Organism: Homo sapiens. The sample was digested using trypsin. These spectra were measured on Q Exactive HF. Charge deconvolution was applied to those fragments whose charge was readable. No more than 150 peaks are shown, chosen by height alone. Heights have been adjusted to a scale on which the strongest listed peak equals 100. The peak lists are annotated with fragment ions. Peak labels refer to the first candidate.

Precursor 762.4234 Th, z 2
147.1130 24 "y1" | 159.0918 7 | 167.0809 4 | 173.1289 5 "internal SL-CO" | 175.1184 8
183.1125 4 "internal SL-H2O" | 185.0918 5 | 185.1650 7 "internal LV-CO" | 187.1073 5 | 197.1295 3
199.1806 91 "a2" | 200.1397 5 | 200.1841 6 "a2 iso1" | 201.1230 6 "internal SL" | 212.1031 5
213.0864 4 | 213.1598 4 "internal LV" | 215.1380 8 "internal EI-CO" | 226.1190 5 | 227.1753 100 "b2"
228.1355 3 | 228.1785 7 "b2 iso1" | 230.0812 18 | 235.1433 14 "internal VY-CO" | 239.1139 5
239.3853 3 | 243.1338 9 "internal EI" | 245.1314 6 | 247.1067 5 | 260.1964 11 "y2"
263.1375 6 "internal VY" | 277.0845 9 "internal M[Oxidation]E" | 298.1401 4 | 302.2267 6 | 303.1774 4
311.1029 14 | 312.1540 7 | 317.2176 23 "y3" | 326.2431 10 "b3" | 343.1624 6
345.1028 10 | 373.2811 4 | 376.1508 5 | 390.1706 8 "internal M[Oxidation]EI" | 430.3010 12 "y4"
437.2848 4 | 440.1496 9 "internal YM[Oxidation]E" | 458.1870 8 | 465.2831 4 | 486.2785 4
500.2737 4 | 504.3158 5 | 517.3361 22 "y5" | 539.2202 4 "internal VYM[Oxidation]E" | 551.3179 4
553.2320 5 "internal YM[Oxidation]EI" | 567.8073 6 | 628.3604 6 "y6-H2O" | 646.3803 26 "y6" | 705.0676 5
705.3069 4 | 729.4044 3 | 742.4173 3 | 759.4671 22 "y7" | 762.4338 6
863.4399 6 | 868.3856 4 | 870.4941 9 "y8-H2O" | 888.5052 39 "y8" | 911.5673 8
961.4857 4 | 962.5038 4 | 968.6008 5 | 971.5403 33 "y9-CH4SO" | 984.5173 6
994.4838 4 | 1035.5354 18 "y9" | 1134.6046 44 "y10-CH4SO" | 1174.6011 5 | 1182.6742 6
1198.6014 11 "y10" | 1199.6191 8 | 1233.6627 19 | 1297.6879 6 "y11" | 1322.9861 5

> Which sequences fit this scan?
LLVYM[Oxidation]EIESLGIK
Certainty: almost certain, 99%
Next best: none in contention